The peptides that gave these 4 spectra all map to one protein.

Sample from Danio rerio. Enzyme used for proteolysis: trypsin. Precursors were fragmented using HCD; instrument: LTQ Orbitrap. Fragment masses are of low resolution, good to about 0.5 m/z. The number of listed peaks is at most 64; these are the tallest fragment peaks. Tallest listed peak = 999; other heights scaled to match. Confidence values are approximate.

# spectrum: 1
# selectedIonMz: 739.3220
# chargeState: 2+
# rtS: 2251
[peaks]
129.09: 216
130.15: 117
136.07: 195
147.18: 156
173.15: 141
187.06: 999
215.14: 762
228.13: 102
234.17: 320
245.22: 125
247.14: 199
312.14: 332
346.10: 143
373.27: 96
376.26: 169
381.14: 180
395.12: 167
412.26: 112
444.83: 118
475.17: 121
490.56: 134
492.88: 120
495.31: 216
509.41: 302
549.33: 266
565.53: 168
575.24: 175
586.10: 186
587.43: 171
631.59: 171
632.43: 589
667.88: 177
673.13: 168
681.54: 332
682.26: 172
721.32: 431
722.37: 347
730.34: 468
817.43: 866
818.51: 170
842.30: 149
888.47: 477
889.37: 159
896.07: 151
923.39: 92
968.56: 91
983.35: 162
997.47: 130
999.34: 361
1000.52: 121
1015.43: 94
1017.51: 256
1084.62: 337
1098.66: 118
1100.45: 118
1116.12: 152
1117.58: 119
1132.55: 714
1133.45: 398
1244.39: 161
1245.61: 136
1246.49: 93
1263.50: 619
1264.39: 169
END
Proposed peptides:
#1 DVMDEAGQHNFSK [99%]
Ion assignments:
y1-18: 129.09
y1: 147.18
a2: 187.06
b2: 215.14
y2: 234.17
b3: 346.10
y3 or y6^2: 381.14
y8^2: 444.83
y4: 495.31
y9^2: 509.41
b10^2: 549.33
y5 or y11^2: 632.43
p-18^2: 730.34
y7: 817.43
y7 M+1: 818.51
y8: 888.47
y8 M+1: 889.37
b9: 983.35
y9: 1017.51
y10: 1132.55
y10 M+1: 1133.45
b11: 1244.39
y11: 1263.50
y11 M+1: 1264.39

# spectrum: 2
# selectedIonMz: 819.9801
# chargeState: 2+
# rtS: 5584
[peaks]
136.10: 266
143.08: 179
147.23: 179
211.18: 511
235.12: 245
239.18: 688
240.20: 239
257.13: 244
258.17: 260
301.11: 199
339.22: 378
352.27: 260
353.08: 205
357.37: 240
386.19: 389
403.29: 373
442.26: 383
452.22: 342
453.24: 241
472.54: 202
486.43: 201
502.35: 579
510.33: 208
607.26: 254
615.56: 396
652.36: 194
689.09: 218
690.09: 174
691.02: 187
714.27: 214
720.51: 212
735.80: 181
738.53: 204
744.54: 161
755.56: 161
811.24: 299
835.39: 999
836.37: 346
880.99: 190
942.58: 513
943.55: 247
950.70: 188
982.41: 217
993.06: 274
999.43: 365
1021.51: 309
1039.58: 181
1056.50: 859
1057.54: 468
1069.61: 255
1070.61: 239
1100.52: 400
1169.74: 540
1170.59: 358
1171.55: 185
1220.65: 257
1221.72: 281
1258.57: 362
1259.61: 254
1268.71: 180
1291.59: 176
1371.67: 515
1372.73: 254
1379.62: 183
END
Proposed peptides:
#1 LGISVLNGGNVLVQQK [99%]
Ion assignments:
a2: 143.08
y1: 147.23
y2-18: 257.13
y2-17: 258.17
y3: 403.29
y4: 502.35
y5: 615.56
p-18^2: 811.24
y9: 942.58
y9 M+1: 943.55
y10-17: 1039.58
y10: 1056.50
y10 M+1: 1057.54
y11: 1169.74
y11 M+1: 1170.59
y12: 1268.71

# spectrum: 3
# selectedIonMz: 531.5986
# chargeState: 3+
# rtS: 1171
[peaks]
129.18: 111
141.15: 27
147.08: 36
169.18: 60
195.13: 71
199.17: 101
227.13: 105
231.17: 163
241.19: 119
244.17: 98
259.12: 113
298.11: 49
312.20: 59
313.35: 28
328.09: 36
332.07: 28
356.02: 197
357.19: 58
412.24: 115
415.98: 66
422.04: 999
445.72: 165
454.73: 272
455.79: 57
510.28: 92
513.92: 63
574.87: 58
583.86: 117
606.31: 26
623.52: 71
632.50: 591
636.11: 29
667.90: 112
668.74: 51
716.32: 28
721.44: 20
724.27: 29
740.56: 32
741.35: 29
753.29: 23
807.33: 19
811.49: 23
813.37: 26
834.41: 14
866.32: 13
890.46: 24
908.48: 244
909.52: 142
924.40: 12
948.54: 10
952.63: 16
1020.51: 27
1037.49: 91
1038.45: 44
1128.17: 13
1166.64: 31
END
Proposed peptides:
#1 EEAPEEPAAEKPAPK [99%]
Ion assignments:
y1-18: 129.18
y1: 147.08
y2-17: 227.13
a2: 231.17
y2: 244.17
b2: 259.12
b3-18: 312.20
y4: 412.24
y12^3: 422.04
y9-18^2 or y13^3: 445.72
y9^2: 454.73
y10-18^2: 510.28
y11-18^2: 574.87
y11^2: 583.86
y12^2: 632.50
y13^2: 667.90
y7: 740.56
y8: 811.49
y9-18: 890.46
y9: 908.48
y9 M+1: 909.52
b9: 924.40
y10-17: 1020.51
y10: 1037.49
y10 M+1: 1038.45
y11: 1166.64

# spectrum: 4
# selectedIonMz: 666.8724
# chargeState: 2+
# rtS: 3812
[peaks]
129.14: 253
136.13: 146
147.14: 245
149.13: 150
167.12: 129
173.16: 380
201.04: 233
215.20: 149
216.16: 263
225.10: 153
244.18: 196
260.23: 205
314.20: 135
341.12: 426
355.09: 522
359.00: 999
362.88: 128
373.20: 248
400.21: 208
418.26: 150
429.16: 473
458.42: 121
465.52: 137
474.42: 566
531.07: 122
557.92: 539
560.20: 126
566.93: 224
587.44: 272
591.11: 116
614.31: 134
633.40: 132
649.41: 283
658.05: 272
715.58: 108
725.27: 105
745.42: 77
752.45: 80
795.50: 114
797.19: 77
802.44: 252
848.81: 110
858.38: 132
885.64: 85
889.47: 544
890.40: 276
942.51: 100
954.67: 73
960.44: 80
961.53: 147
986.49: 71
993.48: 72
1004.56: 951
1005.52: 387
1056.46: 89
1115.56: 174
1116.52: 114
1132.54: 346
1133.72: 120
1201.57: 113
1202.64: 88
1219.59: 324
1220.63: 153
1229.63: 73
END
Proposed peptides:
#1 LSQDSSQITLLK [99%]
Ion assignments:
y1-18: 129.14
y1: 147.14
a2: 173.16
b2: 201.04
y2: 260.23
y3: 373.20
y4: 474.42
b5: 531.07
y10-18^2: 557.92
y10^2: 566.93
y5: 587.44
p-18^2: 658.05
y7: 802.44
y8: 889.47
y8 M+1: 890.40
b9: 960.44
y9-18: 986.49
y9: 1004.56
y9 M+1: 1005.52
b10-17: 1056.46
y10-17: 1115.56
y10-17 M+1: 1116.52
y10: 1132.54
y10 M+1: 1133.72
y11-18: 1201.57
y11-18 M+1: 1202.64
y11: 1219.59
y11 M+1: 1220.63

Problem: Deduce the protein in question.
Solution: Ryanodine receptor 3 isoform X1 (ryr3, A0A8M3ALN1).